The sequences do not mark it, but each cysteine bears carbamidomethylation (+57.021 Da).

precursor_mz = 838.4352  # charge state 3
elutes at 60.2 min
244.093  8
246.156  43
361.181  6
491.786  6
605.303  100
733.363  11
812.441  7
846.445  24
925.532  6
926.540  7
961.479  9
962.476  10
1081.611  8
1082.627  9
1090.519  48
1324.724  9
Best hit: ASDSPIKLIGVGEGVEDLQPFDAR (confident, 99%)
Mass error: +1.1 ppm; Explained intensity: 97%; Bond coverage: 12 of 23; Order not fixed by the main ion series: A1-L8, G12-G14, P20-F21, A23-R24
Peak annotations: 244.093 is int. GEG, 246.156 is y2, 361.181 is y3, 491.786 is b10 2+, 605.303 is y5, 733.363 is y6, 812.441 is b8, 846.445 is y7, 925.532 is b9, 926.540 is b9 isotope, 961.479 is y8, 962.476 is y8 isotope, 1081.611 is b11, 1090.519 is y9, 1324.724 is b14

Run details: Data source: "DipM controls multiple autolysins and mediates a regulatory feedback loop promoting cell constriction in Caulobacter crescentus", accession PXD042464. The sample comes from Caulobacter vibrioides. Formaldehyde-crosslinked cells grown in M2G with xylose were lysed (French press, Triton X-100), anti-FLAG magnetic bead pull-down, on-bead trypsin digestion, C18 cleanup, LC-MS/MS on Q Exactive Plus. Sample conditions: strain: NA1000 derivative; material: cells; extract: anti-FLAG co-immunoprecipitation after formaldehyde crosslinking. enzyme=trypsin. Run on Q Exactive Plus, fragmented with HCD.